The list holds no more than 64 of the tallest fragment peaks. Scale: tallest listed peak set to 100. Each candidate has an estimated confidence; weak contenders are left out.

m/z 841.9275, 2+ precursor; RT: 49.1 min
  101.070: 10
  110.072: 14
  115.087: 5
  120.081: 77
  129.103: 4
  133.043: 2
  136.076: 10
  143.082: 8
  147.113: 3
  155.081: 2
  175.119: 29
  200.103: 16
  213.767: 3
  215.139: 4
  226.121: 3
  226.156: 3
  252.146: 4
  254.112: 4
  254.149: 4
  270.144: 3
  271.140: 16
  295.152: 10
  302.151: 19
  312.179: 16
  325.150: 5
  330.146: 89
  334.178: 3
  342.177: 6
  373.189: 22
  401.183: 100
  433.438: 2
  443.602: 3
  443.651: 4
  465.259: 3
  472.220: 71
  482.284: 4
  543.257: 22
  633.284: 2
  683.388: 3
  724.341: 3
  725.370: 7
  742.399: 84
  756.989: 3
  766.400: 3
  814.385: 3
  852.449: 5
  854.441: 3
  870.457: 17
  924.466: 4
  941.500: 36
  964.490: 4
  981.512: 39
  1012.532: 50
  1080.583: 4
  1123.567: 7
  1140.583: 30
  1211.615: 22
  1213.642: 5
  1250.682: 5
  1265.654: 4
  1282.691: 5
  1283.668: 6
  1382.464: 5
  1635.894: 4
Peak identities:
- immonium Q, 101.07
- immonium H, 110.07
- internal AA-CO, 115.09
- immonium F, 120.08
- immonium Y, 136.08
- internal AA, 143.08
- a2, 155.08
- y1, 175.12
- internal AQ, 200.10
- internal QP, 226.12
- internal AAQ, 271.14
- y2-NH3, 295.15
- a3, 302.15
- y2, 312.18
- b3, 330.15
- internal YGI, 334.18
- internal AAAQ, 342.18
- a4, 373.19
- b4, 401.18
- y4-NH3, 465.26
- b5, 472.22
- y4, 482.28
- b6, 543.26
- b8-H2O, 724.34
- y6-NH3, 725.37
- y6, 742.40
- y7, 870.46
- y8-NH3, 924.47
- y8, 941.50
- y9, 1012.53
- y10-NH3, 1123.57
- y10, 1140.58
Best candidate: (pyro)-QAFAAAQAAQPYGIHR [0.99]
Modified residues: cyclisation to pyroglutamate on the N-terminus; Formula: C76H111N23O21; Intensity explained: 82%; Bond coverage: 11 of 15; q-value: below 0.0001; Precursor neutral mass: 1681.840 Da

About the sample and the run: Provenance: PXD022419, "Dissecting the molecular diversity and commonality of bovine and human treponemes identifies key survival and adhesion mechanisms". Conditions of this sample: material: cell pellet. Digestion: trypsin. The measurements were made on Q Exactive.